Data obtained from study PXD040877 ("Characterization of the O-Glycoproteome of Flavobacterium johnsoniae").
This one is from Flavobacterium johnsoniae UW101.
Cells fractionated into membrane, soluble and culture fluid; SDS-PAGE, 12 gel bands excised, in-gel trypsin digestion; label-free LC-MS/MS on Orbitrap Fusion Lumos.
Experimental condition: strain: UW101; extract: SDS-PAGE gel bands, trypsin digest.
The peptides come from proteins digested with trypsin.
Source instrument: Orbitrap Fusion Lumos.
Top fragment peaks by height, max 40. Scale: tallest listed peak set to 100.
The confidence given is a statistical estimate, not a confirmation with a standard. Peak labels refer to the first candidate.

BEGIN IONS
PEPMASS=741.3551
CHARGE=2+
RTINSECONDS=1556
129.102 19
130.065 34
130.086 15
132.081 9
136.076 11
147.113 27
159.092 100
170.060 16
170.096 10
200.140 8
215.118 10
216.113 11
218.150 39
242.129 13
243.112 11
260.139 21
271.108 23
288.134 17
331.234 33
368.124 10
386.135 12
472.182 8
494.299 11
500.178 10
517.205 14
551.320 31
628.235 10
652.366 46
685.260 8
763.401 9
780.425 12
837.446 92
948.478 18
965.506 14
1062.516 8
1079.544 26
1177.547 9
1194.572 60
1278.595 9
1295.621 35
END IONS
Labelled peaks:
129.102 → y1-H2O
130.086 → y1-NH3
136.076 → imm(Y)
147.113 → y1
159.092 → imm(W)
200.140 → y2-H2O
218.150 → y2
260.139 → a2
288.134 → b2
331.234 → y3
494.299 → y4
500.178 → b4-NH3
517.205 → b4
551.320 → y5
628.235 → b5-NH3
652.366 → y6
685.260 → b6-NH3
763.401 → y7-NH3
780.425 → y7
837.446 → y8
948.478 → y9-NH3
965.506 → y9
1062.516 → y10-NH3
1079.544 → y10
1177.547 → y11-NH3
1194.572 → y11
1278.595 → y12-NH3
1295.621 → y12
ID: WTDNQGQTGYLAK
Assignment confidence: 99%
PTMs: none; Elemental formula: C65H96N18O22; Theoretical neutral mass: 1480.6947 Da; Precursor mass error: +0.7 ppm; Matched intensity: 81%; Bonds covered: 12 of 12